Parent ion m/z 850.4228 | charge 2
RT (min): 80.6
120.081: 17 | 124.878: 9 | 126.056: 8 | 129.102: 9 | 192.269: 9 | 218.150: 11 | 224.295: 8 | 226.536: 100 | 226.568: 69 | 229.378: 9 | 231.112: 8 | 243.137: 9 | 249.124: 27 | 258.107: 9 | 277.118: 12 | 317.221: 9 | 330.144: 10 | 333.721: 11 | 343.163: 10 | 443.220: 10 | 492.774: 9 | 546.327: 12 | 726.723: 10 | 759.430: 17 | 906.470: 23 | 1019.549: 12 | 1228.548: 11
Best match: EFAADFLM(+15.99)GGVSAAVAK 0.90
PTMs: oxidation on M8
Formula: C76H118N18O24S
Calculated monoisotopic mass: 1698.8287 Da
Precursor mass error: +1.4 ppm
Intensity explained: 37%
Bonds covered: 7 of 16
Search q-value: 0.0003
Precursor neutral mass: 1698.831 Da
Identified fragments: F immonium = 120.081, y1-H2O = 129.102, y2 = 218.150, a2 = 249.124, AAD internal = 258.107, b2 = 277.118, y3 = 317.221, b3-H2O = 330.144, y6 = 546.327, y9 = 759.430, y10 = 906.470, y11 = 1019.549

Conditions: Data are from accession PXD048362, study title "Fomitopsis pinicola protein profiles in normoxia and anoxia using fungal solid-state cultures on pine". Biological source: Fomitopsis pinicola. The proteins underwent trypsin digestion. Data were collected on Orbitrap Exploris 480.